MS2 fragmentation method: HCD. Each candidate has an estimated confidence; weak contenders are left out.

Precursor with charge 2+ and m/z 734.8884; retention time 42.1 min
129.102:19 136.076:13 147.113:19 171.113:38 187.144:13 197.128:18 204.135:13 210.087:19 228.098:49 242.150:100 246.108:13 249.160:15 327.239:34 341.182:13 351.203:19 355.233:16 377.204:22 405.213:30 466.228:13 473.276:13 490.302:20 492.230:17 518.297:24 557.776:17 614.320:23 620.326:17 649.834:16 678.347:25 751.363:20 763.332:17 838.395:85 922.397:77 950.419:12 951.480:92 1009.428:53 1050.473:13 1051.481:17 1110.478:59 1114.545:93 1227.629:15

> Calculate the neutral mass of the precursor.
The value is 1467.762 Da, the product of (m/z − 1.00728) and 2.

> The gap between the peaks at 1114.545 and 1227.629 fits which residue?
The spacing comes out at 113.084. That corresponds to leucine or isoleucine (L/I), residue mass 113.084.

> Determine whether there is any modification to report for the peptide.
No, none.

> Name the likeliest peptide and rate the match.
LGALYLSMKDTEK
Assignment confidence: 99%

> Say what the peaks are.
y1	147.113
y3	377.204
y4	492.230
y5	620.326
y6	751.363
y7	838.395
y8	951.480
y9	1114.545
y9(2+)	557.776
y10	1227.629
y10(2+)	614.320
y11(2+)	649.834
y12(2+)	678.347
b2	171.113
b3	242.150
b4	355.233
b5	518.297
y1-H2O	129.102
a4	327.239
a5	490.302
GALY internal	405.213
Imm-Y	136.076

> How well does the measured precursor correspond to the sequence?
The calculated m/z is 734.8894, so the error is -1.4 ppm.

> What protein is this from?
Pleckstrin (PLEK, P08567), residues 126 to 138.

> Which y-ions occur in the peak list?
y1, y3, y4, y5, y6, y7, y8, y9, y10, y11 and y12.

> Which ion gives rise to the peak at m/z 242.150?
You are looking at b3 at m/z 242.150, which corresponds to the first 3 residues (LGA), charge 1+.